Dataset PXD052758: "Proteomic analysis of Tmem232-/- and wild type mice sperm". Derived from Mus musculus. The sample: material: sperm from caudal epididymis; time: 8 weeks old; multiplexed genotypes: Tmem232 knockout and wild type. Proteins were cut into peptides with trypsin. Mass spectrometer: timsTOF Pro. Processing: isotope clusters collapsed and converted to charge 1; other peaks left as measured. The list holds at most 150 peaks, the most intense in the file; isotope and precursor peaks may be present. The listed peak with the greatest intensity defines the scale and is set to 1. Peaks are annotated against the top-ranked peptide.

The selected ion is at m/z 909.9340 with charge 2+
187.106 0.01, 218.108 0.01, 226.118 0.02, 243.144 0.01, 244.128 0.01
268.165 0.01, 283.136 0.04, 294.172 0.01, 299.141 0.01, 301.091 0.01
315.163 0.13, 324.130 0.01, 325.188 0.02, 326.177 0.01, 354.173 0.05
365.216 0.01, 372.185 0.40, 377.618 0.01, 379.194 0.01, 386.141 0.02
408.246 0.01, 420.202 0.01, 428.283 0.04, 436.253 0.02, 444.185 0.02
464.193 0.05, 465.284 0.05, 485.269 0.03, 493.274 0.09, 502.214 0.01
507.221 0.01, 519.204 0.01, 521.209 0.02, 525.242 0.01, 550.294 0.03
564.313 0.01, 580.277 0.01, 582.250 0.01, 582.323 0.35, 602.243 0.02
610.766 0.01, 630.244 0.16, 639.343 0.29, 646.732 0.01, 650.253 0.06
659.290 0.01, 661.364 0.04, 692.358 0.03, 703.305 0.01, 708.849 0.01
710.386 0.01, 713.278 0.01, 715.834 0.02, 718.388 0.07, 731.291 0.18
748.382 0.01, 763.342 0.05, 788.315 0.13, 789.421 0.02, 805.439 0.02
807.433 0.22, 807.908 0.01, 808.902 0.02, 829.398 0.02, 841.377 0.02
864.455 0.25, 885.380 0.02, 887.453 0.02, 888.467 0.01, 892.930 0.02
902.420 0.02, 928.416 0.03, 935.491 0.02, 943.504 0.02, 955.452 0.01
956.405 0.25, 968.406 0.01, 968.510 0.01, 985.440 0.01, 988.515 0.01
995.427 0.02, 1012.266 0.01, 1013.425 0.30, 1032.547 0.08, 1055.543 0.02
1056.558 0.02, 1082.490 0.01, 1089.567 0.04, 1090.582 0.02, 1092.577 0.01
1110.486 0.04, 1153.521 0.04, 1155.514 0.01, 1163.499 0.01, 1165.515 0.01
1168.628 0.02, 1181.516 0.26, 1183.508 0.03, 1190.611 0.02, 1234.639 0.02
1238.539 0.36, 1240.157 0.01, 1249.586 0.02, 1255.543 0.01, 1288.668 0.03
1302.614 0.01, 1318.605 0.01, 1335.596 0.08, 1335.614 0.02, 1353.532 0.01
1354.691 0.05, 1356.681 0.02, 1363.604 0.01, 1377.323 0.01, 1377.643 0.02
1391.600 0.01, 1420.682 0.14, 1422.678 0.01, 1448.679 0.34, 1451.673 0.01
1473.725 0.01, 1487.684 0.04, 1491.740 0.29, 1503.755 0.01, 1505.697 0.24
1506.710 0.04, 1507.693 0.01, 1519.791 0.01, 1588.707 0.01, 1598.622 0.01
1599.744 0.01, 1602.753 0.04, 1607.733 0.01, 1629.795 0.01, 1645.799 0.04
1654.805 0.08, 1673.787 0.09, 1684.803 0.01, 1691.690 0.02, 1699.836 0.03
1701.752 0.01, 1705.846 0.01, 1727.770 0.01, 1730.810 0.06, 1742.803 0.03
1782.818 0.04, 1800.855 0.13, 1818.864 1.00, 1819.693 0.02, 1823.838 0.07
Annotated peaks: 315.16 is y(4), 372.19 is y(5), 485.27 is y(6), 582.32 is y(7), 639.34 is y(8), 710.39 is y(9), 807.43 is y(10), 864.46 is y(11), 935.49 is y(12), 1032.55 is y(13), 1089.57 is y(14), 1190.61 is y(15), 1629.80 is y(19)-H2O, 713.28 is b(7)-NH3, 1163.50 is b(13)-NH3, 582.25 is b(13)-NH3++, 610.77 is b(14)-NH3++, 659.29 is b(15)-NH3++, 715.83 is b(16)-NH3++, 1487.68 is b(17)-NH3, 1818.86 is parent, 226.12 is int(GPA), 268.17 is int(GPI), 325.19 is int(GPIG), 365.22 is int(PIGP), 436.25 is int(PAGPI), 493.27 is int(PAGPIG)
Call: NGDRGETGPAGPAGPIGPAGA (99%)
Modifications: none
Molecular formula: C75H119N25O28
Monoisotopic mass: 1817.8656 Da
Protein match: Collagen alpha-1(I) chain (Col1a1, P11087)
Location: 1052-1072
Taxon: Mus musculus
Measured neutral mass: 1817.853 Da
Termini: one end was not made by the enzyme